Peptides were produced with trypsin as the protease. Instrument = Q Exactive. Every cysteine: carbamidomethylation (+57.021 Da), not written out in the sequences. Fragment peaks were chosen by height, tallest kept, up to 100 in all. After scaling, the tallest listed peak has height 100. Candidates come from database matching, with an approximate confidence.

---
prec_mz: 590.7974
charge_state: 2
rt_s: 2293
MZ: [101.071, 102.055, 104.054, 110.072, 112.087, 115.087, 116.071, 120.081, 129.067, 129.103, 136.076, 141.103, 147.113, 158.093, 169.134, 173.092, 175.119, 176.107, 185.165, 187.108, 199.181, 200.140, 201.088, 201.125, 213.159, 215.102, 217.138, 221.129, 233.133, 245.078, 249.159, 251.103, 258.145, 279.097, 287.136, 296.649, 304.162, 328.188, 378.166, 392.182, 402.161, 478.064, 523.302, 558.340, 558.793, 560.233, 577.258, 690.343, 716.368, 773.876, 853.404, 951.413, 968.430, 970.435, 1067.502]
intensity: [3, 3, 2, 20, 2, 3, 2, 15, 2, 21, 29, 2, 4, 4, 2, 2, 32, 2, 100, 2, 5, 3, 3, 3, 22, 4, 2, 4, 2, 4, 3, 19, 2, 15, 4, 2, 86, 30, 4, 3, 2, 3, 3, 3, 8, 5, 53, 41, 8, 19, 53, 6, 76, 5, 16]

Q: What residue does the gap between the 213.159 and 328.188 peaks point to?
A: Delta = 115.029; match: aspartate (D) (residue mass 115.027).

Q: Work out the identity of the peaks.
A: immonium E = 102.06; immonium R-NH3 = 112.09; immonium Y = 136.08; y1-NH3 = 158.09; y1 = 175.12; a2 = 185.17; int VD-CO = 187.11; b2 = 213.16; int VD = 215.10; int DE = 245.08; int DY-CO = 251.10; int DY = 279.10; y2-NH3 = 287.14; y2 = 304.16; b3 = 328.19; int VDY = 378.17; int DYL = 392.18; y3-NH3 = 402.16; y5-NH3 = 560.23; y5 = 577.26; y6 = 690.34; y7 = 853.40; y8-NH3 = 951.41; y8 = 968.43; y9 = 1067.50

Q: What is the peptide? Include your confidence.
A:
* LVDYLGTDER (very high, 99%)